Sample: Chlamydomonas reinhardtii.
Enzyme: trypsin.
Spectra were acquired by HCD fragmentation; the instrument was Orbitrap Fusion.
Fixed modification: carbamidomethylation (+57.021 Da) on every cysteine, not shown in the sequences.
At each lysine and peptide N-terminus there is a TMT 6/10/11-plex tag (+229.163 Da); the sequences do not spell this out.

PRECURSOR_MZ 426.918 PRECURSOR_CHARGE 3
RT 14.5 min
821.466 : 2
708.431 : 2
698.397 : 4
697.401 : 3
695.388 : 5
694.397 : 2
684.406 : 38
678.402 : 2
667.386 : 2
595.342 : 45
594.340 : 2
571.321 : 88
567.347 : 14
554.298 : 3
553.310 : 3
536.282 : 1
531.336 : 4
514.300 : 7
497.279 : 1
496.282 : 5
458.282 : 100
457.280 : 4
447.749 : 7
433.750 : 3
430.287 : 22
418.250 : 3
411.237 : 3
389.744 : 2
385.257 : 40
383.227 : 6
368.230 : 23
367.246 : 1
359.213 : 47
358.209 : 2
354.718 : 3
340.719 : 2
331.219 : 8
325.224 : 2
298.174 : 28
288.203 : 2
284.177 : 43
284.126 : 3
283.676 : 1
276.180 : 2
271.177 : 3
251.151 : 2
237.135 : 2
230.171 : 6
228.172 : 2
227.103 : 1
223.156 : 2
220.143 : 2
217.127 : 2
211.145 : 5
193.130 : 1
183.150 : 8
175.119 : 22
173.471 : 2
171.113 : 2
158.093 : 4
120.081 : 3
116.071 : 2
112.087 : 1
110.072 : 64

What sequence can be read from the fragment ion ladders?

The 3+ precursor ion, m/z 426.918, has neutral mass 1277.732 Da.

For the y series, read from the C-terminus and start from water plus a proton (19.018):
y1 175.119: +156.101 = R
y2 288.203: +113.084 = L/I
y3 385.257: +97.054 = P
y4 514.300: +129.043 = E
y5 571.321: +57.021 = G
y6 684.406: +113.085 = L/I
y7 821.466: +137.060 = H
The last y ion falls 457.27 short of MH+, which corresponds to a gap, perhaps D + L/I, or E + V, or M + P, after taking off the terminal +229.16

From the N-terminus, the b series, with one proton (1.007) as its origin:
b1 359.213: +358.206 = E with the terminal +229.16
b2 458.282: +99.069 = V
b3 595.342: +137.060 = H
b4 708.431: +113.089 = L/I

Answer: the peptide is EVHLGEPIR, with calculated mass 1277.729 Da. The mass differences alone cannot distinguish L from I.

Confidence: secure
Peak assignments: 458.282: b2, 571.321: y5, 110.072: immonium H, 359.213: b1, 595.342: b3, 385.257: y3, 684.406: y6, 298.174: b3(2+), 368.230: y3-NH3, 430.287: a2, 175.119: y1, 567.347: a3, 183.150: int. PI-CO, 331.219: a1, 447.749: b6(2+), 514.300: y4, 230.171: intact tag, 383.227: b5(2+), 211.145: int. PI, 158.093: y1-NH3, 271.177: y2-NH3, 411.237: y7(2+), 284.126: int. GEP, 553.310: y5-H2O, 554.298: y5-NH3, 354.718: b4(2+), 821.466: y7, 171.113: int. LG, 667.386: y6-NH3, 223.156: int. HL-CO, 288.203: y2, 708.431: b4, 237.135: int. VH, 251.151: int. HL, 227.103: int. EP, 367.246: y3-H2O, 112.087: immonium R-NH3, 193.130: y3(2+)